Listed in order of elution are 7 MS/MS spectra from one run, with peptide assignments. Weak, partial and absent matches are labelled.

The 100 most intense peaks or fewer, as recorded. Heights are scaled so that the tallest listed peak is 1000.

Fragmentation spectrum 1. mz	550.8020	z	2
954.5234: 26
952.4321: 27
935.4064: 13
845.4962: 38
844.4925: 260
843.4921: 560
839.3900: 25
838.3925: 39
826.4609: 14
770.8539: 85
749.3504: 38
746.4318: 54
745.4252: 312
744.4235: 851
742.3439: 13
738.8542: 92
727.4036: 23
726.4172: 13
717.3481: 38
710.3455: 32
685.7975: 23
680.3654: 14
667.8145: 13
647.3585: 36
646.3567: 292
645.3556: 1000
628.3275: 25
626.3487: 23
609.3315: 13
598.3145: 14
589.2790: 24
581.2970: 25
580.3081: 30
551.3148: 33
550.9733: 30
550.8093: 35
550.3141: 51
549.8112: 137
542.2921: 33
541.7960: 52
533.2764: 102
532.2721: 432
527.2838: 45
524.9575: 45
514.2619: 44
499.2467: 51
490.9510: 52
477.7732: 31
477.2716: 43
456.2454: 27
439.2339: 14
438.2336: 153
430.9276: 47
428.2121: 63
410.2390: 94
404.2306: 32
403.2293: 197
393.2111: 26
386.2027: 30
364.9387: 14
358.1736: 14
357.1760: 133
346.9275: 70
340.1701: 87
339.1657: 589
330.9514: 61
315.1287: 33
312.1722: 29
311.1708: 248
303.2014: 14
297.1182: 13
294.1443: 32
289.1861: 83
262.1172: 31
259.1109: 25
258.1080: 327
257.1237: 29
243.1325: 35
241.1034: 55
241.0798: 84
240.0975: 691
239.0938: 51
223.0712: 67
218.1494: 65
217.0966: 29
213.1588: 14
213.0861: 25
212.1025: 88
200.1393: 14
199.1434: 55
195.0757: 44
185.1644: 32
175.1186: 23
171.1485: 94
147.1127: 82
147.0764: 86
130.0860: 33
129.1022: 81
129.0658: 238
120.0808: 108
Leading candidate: Q(deam)QVVLENAAK
Estimated probability: 0.98
Other possibilities: none close
Identified fragments: y1 147.1127; y2 218.1494; y3 289.1861; y4 403.2293; y5 532.2721; y6 645.3556; y7 744.4235; y8 843.4921; b2 258.1080; b3 357.1760; b4 456.2454; y1-H2O 129.1022; y1-NH3 130.0860; y2-H2O 200.1393; y4-NH3 386.2027; y5-H2O 514.2619; y6-NH3 628.3275; y7-H2O 726.4172; y7-NH3 727.4036; y8-NH3 826.4609; y9-NH3 954.5234; y9-H2O++ 477.2716; b2-H2O 240.0975; b2-NH3 241.0798; b3-H2O 339.1657; b4-H2O 438.2336; b6-H2O 680.3654; precursor-H2O++ 541.7960; VV-CO internal 171.1485; VL-CO internal 185.1644; VV internal 199.1434; VL internal 213.1588; LE internal 243.1325; NAA internal 257.1237; ENA-H2O internal 297.1182; ENA internal 315.1287; LENA internal 428.2121; b2-H2O isotope 241.1034; b2 isotope 259.1109; b3-H2O isotope 340.1701; y4 isotope 404.2306; b4-H2O isotope 439.2339; y9-H2O++ isotope 477.7732; y5 isotope 533.2764; y6 isotope 646.3567; y6 2nd isotope 647.3585; y7 isotope 745.4252; y7 2nd isotope 746.4318; y8 isotope 844.4925; y8 2nd isotope 845.4962

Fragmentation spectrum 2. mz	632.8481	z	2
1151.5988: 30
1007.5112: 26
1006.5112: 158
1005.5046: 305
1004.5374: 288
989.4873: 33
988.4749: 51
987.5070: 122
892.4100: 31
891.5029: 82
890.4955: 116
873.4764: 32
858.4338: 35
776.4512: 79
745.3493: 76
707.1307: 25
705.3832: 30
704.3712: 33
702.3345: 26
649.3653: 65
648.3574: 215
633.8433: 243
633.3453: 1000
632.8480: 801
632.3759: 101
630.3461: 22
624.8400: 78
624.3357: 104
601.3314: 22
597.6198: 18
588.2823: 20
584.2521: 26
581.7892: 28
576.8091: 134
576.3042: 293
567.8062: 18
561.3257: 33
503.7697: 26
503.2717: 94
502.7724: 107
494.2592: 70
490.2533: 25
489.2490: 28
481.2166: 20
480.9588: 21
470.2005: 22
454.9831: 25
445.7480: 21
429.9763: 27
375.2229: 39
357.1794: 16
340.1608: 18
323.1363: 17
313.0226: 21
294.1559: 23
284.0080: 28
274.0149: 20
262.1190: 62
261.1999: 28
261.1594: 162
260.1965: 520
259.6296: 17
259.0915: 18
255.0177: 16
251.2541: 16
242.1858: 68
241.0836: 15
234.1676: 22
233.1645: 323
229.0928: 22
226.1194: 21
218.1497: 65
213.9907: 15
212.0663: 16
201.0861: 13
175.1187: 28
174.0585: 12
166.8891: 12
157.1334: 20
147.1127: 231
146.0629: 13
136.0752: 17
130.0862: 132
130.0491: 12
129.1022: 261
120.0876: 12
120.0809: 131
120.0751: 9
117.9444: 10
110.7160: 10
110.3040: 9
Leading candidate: IFNNKSSVDLK
Estimated probability: 0.99
Other possibilities: none close
Identified fragments: y1 147.1127; y2 260.1965; y3 375.2229; y5 561.3257; y6 648.3574; y7 776.4512; y8 890.4955; y9 1004.5374; y9++ 502.7724; y10 1151.5988; y10++ 576.3042; b2 261.1594; b4 489.2490; b6 704.3712; b9 1005.5046; y1-H2O 129.1022; y1-NH3 130.0862; y2-H2O 242.1858; y6-H2O 630.3461; y8-NH3 873.4764; y9-NH3++ 494.2592; b9-NH3 988.4749; a2 233.1645; precursor-NH3++ 624.3357; precursor++ 632.8480; NN internal 229.0928; FN internal 262.1190; imm F 120.0809; a2 isotope 234.1676; y2 isotope 261.1999; y9++ isotope 503.2717; y9++ 2nd isotope 503.7697; y10++ isotope 576.8091; precursor-NH3++ isotope 624.8400; precursor++ isotope 633.3453; precursor++ 2nd isotope 633.8433; y6 isotope 649.3653; y8 isotope 891.5029; b9 isotope 1006.5112; b9 2nd isotope 1007.5112

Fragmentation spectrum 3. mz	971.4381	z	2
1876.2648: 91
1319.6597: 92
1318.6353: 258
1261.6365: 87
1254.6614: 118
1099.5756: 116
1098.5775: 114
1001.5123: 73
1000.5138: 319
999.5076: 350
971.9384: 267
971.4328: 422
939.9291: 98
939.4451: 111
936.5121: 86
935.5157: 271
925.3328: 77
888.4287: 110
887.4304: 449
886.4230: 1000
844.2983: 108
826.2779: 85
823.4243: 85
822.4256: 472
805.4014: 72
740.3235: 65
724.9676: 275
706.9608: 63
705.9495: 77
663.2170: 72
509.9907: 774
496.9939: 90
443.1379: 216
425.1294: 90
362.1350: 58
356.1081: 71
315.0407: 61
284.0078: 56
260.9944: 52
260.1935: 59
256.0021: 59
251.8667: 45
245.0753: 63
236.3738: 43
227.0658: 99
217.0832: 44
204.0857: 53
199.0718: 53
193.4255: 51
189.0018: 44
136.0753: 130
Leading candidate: EDESYGYVLPNHMM(ox)LK
Estimated probability: 0.50
Other possibilities: EDESYGYVLPNHM(ox)MLK, 0.40
Identified fragments for the leading candidate: y2 260.1935; y7 886.4230; y8 999.5076; y9 1098.5775; y10 1261.6365; b2 245.0753; b7 844.2983; y7-CH4SO 822.4256; y11-CH4SO 1254.6614; b2-H2O 227.0658; b3-H2O 356.1081; b4-H2O 443.1379; b6-H2O 663.2170; b7-H2O 826.2779; a2 217.0832; precursor++ 971.4328; PNHMM(ox)L internal 740.3235; imm Y 136.0753; y7-CH4SO isotope 823.4243; y7 isotope 887.4304; y7 2nd isotope 888.4287; precursor++ isotope 971.9384; y8 isotope 1000.5138; y8 2nd isotope 1001.5123; y9 isotope 1099.5756

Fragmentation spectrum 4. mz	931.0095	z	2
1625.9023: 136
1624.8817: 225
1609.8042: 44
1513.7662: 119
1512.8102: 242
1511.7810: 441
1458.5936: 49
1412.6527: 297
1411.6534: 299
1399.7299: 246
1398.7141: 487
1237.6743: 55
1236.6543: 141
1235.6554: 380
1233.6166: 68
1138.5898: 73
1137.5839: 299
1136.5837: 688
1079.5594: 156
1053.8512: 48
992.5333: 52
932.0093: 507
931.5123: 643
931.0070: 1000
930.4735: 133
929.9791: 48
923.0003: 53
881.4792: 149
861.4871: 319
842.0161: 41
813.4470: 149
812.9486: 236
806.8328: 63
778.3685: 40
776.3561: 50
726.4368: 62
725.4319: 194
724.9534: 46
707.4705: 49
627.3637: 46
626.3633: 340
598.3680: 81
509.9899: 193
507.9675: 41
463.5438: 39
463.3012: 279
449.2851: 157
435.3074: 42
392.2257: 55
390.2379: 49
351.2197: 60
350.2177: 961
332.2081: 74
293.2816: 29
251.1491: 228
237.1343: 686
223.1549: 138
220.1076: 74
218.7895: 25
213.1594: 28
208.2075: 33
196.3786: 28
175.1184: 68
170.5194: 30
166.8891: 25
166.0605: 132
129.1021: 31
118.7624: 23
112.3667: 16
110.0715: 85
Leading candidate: VHILYVGSMPLKNSFR
Estimated probability: 0.99
Other possibilities: none close
Identified fragments: y1 175.1184; y7 861.4871; y8 992.5333; y9 1079.5594; y10 1136.5837; y11 1235.6554; y12 1398.7141; y14 1624.8817; y14++ 812.9486; y15++ 881.4792; b2 237.1343; b3 350.2177; b4 463.3012; b5 626.3633; b6 725.4319; b3-H2O 332.2081; a4 435.3074; a5 598.3680; precursor++ 931.0070; HI-CO internal 223.1549; HI internal 251.1491; ILY internal 390.2379; imm H 110.0715; b3 isotope 351.2197; b5 isotope 627.3637; b6 isotope 726.4368; y14++ isotope 813.4470; precursor++ isotope 931.5123; precursor++ 2nd isotope 932.0093; y10 isotope 1137.5839; y10 2nd isotope 1138.5898; y11 isotope 1236.6543

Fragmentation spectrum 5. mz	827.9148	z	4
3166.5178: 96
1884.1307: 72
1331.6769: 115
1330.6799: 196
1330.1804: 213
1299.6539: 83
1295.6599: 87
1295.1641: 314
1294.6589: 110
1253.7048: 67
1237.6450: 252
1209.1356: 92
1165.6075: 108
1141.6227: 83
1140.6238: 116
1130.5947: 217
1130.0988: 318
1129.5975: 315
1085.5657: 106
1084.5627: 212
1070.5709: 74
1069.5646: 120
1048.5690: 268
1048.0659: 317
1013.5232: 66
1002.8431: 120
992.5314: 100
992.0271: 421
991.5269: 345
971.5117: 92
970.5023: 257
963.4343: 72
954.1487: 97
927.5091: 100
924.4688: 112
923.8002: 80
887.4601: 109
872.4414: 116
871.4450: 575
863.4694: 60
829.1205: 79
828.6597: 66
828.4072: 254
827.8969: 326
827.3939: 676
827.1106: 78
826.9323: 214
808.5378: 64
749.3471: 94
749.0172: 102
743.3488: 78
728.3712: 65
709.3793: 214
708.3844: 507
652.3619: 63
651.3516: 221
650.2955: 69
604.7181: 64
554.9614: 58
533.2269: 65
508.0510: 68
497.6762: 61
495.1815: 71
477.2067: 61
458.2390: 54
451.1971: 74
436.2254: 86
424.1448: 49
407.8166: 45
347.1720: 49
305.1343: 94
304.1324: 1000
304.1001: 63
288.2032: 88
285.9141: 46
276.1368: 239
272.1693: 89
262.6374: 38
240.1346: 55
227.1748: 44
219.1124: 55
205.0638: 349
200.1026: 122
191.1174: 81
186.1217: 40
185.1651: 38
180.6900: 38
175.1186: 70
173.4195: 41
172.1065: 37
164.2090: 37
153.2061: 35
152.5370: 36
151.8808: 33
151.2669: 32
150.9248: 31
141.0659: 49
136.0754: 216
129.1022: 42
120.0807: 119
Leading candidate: M(ox)GVFAQADGSAYIEQGNTKALAVVYGPHEIR
Estimated probability: 0.99
Other possibilities: none close
Identified fragments: y1 175.1186; y2 288.2032; y5 651.3516; y6 708.3844; y7 871.4450; y7++ 436.2254; y8 970.5023; y9 1069.5646; y10 1140.6238; y11 1253.7048; y18++ 991.5269; y19++ 1048.0659; y20++ 1129.5975; y24++ 1294.6589; y25++ 1330.1804; b2 205.0638; b3 304.1324; b4 451.1971; b6 650.2955; b2-CH4SO 141.0659; b3-CH4SO 240.1346; b5-CH4SO 458.2390; a3 276.1368; AQ-CO internal 172.1065; FA-CO internal 191.1174; AQ internal 200.1026; FA internal 219.1124; FAQ internal 347.1720; imm F 120.0807; imm Y 136.0754; b3 isotope 305.1343; y7 isotope 872.4414; y8 isotope 971.5117; y18++ isotope 992.0271; y18++ 2nd isotope 992.5314; y19++ isotope 1048.5690; y9 isotope 1070.5709; y20++ isotope 1130.0988; y20++ 2nd isotope 1130.5947; y10 isotope 1141.6227; y24++ isotope 1295.1641; y24++ 2nd isotope 1295.6599; y25++ isotope 1330.6799

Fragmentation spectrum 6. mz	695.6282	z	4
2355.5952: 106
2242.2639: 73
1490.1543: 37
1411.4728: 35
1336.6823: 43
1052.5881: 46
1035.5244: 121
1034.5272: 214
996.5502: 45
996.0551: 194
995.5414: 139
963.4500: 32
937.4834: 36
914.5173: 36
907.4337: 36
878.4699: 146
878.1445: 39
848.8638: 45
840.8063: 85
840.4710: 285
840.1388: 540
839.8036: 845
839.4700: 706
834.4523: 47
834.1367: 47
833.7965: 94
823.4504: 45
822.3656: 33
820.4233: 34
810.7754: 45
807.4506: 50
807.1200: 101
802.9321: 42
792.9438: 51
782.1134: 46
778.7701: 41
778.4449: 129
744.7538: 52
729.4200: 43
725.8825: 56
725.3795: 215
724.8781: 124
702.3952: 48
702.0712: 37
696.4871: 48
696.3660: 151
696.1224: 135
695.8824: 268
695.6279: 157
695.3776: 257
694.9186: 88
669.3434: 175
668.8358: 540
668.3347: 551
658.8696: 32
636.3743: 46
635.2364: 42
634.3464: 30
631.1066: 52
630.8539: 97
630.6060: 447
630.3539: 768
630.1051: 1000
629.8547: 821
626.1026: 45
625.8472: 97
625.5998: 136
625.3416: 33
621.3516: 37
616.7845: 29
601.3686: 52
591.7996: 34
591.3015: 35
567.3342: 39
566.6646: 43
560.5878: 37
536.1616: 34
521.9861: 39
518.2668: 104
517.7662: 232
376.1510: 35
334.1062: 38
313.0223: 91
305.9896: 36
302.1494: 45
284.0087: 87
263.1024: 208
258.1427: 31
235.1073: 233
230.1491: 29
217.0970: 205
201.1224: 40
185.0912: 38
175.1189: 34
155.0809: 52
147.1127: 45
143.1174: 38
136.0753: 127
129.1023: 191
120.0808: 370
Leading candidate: FDPSTKIYEISNRWKLAQVQVQK selected as M+1
Estimated probability: 0.80
Other possibilities: FDPSTKIYEISN(deam)RWKLAQVQVQK, 0.10
Identified fragments for the leading candidate: y1 147.1127; y5 601.3686; y6 729.4200; y13++ 792.9438; y14+++ 566.6646; y16++ 995.5414; y20+++ 807.1200; y21+++ 839.4700; y21++++ 629.8547; b2 263.1024; y1-H2O 129.1023; y2-NH3 258.1427; a2 235.1073; precursor++++ 695.3776; imm F 120.0808; imm Y 136.0753; y21++++ isotope 630.1051; y21++++ 2nd isotope 630.3539; y21++++ 3rd isotope 630.6060; precursor++++ isotope 695.6279; precursor++++ 2nd isotope 695.8824; y20+++ isotope 807.4506; y21+++ isotope 839.8036; y21+++ 2nd isotope 840.1388; y21+++ 3rd isotope 840.4710

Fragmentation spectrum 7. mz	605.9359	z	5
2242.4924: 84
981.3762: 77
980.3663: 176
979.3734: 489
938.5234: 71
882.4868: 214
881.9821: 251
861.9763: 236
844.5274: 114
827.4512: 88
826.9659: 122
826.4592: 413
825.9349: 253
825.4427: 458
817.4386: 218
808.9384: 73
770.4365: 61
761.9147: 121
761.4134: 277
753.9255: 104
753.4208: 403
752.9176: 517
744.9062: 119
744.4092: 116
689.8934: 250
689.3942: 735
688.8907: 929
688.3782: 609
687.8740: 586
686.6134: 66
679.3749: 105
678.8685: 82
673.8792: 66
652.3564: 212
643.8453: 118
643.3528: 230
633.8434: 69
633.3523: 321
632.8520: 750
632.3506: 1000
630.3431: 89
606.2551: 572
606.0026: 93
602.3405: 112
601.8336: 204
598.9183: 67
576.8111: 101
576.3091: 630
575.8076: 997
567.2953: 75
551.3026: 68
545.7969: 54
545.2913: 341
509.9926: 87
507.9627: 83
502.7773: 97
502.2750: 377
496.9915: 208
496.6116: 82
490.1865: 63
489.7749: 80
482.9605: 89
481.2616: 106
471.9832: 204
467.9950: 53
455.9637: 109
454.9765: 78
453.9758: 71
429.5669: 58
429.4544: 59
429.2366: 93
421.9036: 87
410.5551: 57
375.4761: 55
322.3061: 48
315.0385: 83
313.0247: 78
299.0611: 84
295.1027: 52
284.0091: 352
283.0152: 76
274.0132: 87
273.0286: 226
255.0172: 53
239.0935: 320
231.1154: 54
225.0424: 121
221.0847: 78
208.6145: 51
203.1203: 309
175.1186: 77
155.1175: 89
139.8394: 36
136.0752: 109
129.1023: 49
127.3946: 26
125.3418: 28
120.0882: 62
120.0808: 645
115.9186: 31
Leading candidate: (pyro)-QKKHLNTQQLTAFQLLFAWRDKTAR
Estimated probability: 0.90
Other possibilities: none close
Identified fragments: y1 175.1186; y8++ 502.2750; y9++ 575.8076; y10++ 632.3506; y10+++ 421.9036; y11++ 688.8907; y12++ 752.9176; y13++ 826.4592; y13+++ 551.3026; y14++ 861.9763; b8++ 481.2616; b9++ 545.2913; b10++ 601.8336; b11++ 652.3564; b12++ 687.8740; b13++ 761.4134; b14++ 825.4427; b15++ 881.9821; b16++ 938.5234; y9-NH3++ 567.2953; y12-NH3++ 744.4092; y13-H2O++ 817.4386; b11-H2O++ 643.3528; b11-NH3++ 643.8453; b12-H2O++ 678.8685; imm F 120.0808; y8++ isotope 502.7773; b9++ isotope 545.7969; y9++ isotope 576.3091; y9++ 2nd isotope 576.8111; b10++ isotope 602.3405; y10++ isotope 632.8520; y10++ 2nd isotope 633.3523; b12-H2O++ isotope 679.3749; b12++ isotope 688.3782; y11++ isotope 689.3942; y11++ 2nd isotope 689.8934; y12-NH3++ isotope 744.9062; y12++ isotope 753.4208; y12++ 2nd isotope 753.9255; b13++ isotope 761.9147; y13++ isotope 826.9659; b15++ isotope 882.4868

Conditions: The specimen is from Homo sapiens. Cleavage enzyme: trypsin. Precursor fragmentation: HCD.